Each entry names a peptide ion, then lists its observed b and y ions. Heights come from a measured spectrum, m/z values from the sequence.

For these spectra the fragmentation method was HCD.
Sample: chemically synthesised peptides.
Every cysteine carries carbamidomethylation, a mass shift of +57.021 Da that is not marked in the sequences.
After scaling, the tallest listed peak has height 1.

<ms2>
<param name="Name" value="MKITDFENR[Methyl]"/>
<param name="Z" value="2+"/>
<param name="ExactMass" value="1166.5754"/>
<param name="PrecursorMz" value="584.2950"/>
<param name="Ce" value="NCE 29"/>
<m_z>189.135 260.143 303.178 373.227 432.220 474.274 518.775 579.289 589.301 694.315 795.363 865.412 908.447 1036.542</m_z>
<abundance>0.03 0.38 0.09 0.30 0.04 0.03 0.28 0.22 0.04 0.19 0.86 0.01 1.00 0.06</abundance>
<assignment>"y(1)" "b(2)" "y(2)" "b(3)" "y(3)" "b(4)" "y(8)^2+" "y(4)" "b(5)" "y(5)" "y(6)" "b(7)" "y(7)" "y(8)"</assignment>
</ms2>

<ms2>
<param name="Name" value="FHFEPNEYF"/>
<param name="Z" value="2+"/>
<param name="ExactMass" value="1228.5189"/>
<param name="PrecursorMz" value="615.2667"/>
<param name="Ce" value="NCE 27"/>
<m_z>166.086 285.135 329.150 386.674 432.203 451.196 532.727 561.246 658.298 669.288 772.341 901.384 1064.447</m_z>
<abundance>0.38 0.09 0.24 0.06 0.07 0.15 0.02 0.29 0.01 0.04 0.19 1.00 0.29</abundance>
<assignment>"y(1)" "b(2)" "y(2)" "b(6)^2+" "b(3)" "b(7)^2+" "b(8)^2+" "b(4)" "b(5)" "y(5)" "b(6)" "b(7)" "b(8)"</assignment>
</ms2>

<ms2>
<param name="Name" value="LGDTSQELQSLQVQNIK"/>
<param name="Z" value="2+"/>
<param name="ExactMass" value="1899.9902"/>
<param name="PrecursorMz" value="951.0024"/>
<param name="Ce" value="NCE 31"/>
<m_z>147.113 260.197 286.140 374.240 387.187 474.219 502.298 601.367 602.278 729.425 731.321 842.509 844.405 929.541 1057.600 1170.684 1299.727 1399.706 1427.785 1514.817</m_z>
<abundance>0.20 0.12 0.34 0.46 0.19 0.08 0.61 0.56 0.12 0.47 0.26 0.36 0.12 1.00 0.67 0.82 0.51 0.06 0.18 0.13</abundance>
<assignment>"y(1)" "y(2)" "b(3)" "y(3)" "b(4)" "b(5)" "y(4)" "y(5)" "b(6)" "y(6)" "b(7)" "y(7)" "b(8)" "y(8)" "y(9)" "y(10)" "y(11)" "b(13)" "y(12)" "y(13)"</assignment>
</ms2>

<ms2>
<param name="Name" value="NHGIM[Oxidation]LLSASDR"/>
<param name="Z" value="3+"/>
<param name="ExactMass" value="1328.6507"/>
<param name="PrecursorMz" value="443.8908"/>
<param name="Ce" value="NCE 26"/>
<m_z>175.119 252.109 268.127 285.129 309.131 341.671 377.178 422.215 441.729 448.215 535.247 569.250 648.331 682.334 761.415 795.418</m_z>
<abundance>0.08 0.03 0.01 0.18 0.02 0.07 0.09 0.12 0.02 0.16 1.00 0.29 0.11 0.42 0.03 0.02</abundance>
<assignment>"y(1)" "b(2)" "y(5)^2+" "b(5)^2+" "b(3)" "b(6)^2+" "y(3)" "b(4)" "b(8)^2+" "y(4)" "y(5)" "b(5)" "y(6)" "b(6)" "y(7)" "b(7)"</assignment>
</ms2>

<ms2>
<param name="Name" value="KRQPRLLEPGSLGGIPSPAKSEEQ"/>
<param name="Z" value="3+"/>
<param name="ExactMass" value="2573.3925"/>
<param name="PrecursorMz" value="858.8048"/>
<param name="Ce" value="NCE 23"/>
<m_z>147.076 276.119 285.203 492.194 511.317 620.289 688.412 716.923 745.434 788.378 801.976 850.502 894.018 972.463 978.063 1042.110 1085.626 1214.669</m_z>
<abundance>0.09 0.04 0.02 0.05 0.34 0.07 0.05 0.04 0.09 0.10 1.00 0.08 0.30 0.28 0.33 0.29 0.03 0.06</abundance>
<assignment>"y(1)" "y(2)" "b(2)" "y(4)" "b(8)^2+" "y(5)" "b(12)^2+" "b(13)^2+" "b(14)^2+" "y(7)" "b(15)^2+" "b(16)^2+" "b(17)^2+" "y(9)" "b(19)^2+" "b(20)^2+" "b(21)^2+" "b(23)^2+"</assignment>
</ms2>

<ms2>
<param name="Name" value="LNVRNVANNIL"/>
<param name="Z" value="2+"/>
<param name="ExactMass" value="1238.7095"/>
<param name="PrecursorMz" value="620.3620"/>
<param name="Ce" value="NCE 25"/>
<m_z>132.102 228.134 245.186 359.229 384.230 441.251 473.272 483.304 498.273 554.815 696.415 767.452 881.495 995.538 1012.590 1108.622</m_z>
<abundance>0.01 0.08 0.07 0.02 0.01 0.10 0.02 0.01 1.00 0.46 0.10 0.16 0.17 0.66 0.02 0.03</abundance>
<assignment>"y(1)" "b(2)" "y(2)" "y(3)" "b(7)^2+" "b(8)^2+" "y(4)" "b(4)" "b(9)^2+" "b(10)^2+" "b(6)" "b(7)" "b(8)" "b(9)" "y(9)" "b(10)"</assignment>
</ms2>

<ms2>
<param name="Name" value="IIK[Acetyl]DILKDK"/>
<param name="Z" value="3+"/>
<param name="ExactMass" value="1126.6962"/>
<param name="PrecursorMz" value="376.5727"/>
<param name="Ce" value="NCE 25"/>
<m_z>147.113 227.175 262.140 308.705 366.219 390.235 397.281 451.271 503.319 507.813 512.308 616.403 625.392 731.430 901.535</m_z>
<abundance>0.06 0.05 0.08 0.04 0.01 0.10 0.01 1.00 0.11 0.94 0.08 0.08 0.02 0.23 0.08</abundance>
<assignment>"y(1)" "b(2)" "y(2)" "y(5)^2+" "y(6)^2+" "y(3)" "b(3)" "y(7)^2+" "y(4)" "y(8)^2+" "b(4)" "y(5)" "b(5)" "y(6)" "y(7)"</assignment>
</ms2>

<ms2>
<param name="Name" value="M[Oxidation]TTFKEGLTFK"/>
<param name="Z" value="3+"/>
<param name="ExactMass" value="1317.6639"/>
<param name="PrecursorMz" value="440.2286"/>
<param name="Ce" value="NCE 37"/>
<m_z>147.113 249.090 294.181 395.229 411.740 485.274 508.313 535.798 565.334 694.377 822.472 969.540</m_z>
<abundance>1.00 0.20 0.76 0.78 0.28 0.15 0.10 0.14 0.58 0.79 0.53 0.11</abundance>
<assignment>"y(1)" "b(2)" "y(2)" "y(3)" "y(7)^2+" "y(8)^2+" "y(4)" "y(9)^2+" "y(5)" "y(6)" "y(7)" "y(8)"</assignment>
</ms2>

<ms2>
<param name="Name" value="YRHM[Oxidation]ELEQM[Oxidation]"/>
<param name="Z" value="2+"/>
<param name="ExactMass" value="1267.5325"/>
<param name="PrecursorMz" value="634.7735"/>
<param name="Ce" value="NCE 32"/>
<m_z>166.053 294.112 302.637 320.172 367.158 423.154 423.700 457.231 488.221 536.238 552.251 553.242 604.266 733.309 846.393 949.375 975.435 1103.494</m_z>
<abundance>1.00 0.26 0.06 0.28 0.51 0.03 0.34 0.23 0.51 0.06 0.36 0.10 0.15 0.57 0.43 0.03 0.72 0.23</abundance>
<assignment>"y(1)" "y(2)" "b(4)^2+" "b(2)" "b(5)^2+" "y(3)" "b(6)^2+" "b(3)" "b(7)^2+" "y(4)" "b(8)^2+" "y(8)^2+" "b(4)" "b(5)" "b(6)" "y(7)" "b(7)" "b(8)"</assignment>
</ms2>

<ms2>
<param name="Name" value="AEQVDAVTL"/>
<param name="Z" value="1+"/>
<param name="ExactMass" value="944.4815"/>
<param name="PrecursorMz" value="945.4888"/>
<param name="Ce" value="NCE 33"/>
<m_z>201.087 233.150 329.146 332.218 428.214 543.241 614.278 713.346 814.394</m_z>
<abundance>0.32 0.10 1.00 0.01 0.25 0.27 0.58 0.13 0.04</abundance>
<assignment>"b(2)" "y(2)" "b(3)" "y(3)" "b(4)" "b(5)" "b(6)" "b(7)" "b(8)"</assignment>
</ms2>

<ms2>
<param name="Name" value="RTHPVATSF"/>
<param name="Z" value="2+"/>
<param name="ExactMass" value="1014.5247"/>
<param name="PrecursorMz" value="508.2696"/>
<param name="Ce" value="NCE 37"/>
<m_z>166.086 246.638 253.118 258.156 296.172 331.690 354.166 382.214 395.215 425.730 492.268 591.336 621.324 662.373 763.421 850.453</m_z>
<abundance>0.38 0.11 0.38 0.05 0.38 0.36 0.02 0.03 1.00 0.01 0.05 0.22 0.03 0.24 0.09 0.05</abundance>
<assignment>"y(1)" "b(4)^2+" "y(2)" "b(2)" "b(5)^2+" "b(6)^2+" "y(3)" "b(7)^2+" "b(3)" "b(8)^2+" "b(4)" "b(5)" "y(6)" "b(6)" "b(7)" "b(8)"</assignment>
</ms2>